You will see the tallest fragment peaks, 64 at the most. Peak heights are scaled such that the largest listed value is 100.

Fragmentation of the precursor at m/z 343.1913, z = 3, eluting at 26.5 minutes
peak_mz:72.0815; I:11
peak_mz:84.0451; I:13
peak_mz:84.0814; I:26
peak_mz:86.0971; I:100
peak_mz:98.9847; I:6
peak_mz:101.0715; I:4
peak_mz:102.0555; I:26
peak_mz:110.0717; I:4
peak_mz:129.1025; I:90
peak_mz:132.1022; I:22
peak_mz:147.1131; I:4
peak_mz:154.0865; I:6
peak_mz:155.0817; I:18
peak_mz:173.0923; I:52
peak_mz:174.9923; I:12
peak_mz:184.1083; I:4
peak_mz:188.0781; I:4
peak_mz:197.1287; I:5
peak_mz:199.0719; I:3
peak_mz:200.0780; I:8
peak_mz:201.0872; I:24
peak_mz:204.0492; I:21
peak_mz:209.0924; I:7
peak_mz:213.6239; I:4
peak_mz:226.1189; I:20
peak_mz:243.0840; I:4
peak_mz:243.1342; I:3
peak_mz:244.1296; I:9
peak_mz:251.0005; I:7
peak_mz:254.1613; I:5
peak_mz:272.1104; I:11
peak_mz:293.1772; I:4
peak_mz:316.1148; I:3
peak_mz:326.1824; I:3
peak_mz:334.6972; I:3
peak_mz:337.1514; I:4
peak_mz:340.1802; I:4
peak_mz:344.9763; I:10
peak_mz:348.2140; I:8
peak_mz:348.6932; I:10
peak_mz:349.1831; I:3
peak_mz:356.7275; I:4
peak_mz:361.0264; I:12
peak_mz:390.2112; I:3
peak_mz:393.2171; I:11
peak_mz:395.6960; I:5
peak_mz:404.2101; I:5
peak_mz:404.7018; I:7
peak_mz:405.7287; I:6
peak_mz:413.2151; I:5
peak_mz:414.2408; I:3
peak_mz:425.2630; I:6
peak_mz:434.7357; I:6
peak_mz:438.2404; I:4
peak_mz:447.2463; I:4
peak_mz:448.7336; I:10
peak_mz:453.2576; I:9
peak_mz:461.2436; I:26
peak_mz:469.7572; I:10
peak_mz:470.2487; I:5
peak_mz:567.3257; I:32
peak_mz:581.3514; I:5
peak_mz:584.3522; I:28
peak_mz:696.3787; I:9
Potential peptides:
1. AEDKPRAQL [99%]
Mods: none | Calculated mass: 1026.5458 Da | Precursor mass error: +6.1 ppm | Explained intensity: 49% | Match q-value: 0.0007 | Order not fixed by the main ion series: A1-E2, P5-R6, A7-Q8
What each peak is:
132.1022 y1
584.3522 y5
356.7275 y6^2
414.2408 y7^2
201.0872 b2
316.1148 b3
349.1831 b6^2
448.7336 b8^2
243.1342 y2-NH3
567.3257 y5-NH3
348.2140 y6-NH3^2
405.7287 y7-NH3^2
469.7572 y8-H2O^2
470.2487 y8-NH3^2
340.1802 b6-H2O^2
173.0923 a2
453.2576 int PRAQ
84.0451 immonium E-H2O
84.0814 immonium K-NH3
86.0971 immonium L/I
101.0715 immonium Q
102.0555 immonium E

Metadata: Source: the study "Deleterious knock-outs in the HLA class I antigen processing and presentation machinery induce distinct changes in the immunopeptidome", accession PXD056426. The sample derives from Homo sapiens. Measurement was carried out with no protease digestion. The instrument in this experiment was Q Exactive HF; ions were fragmented by HCD.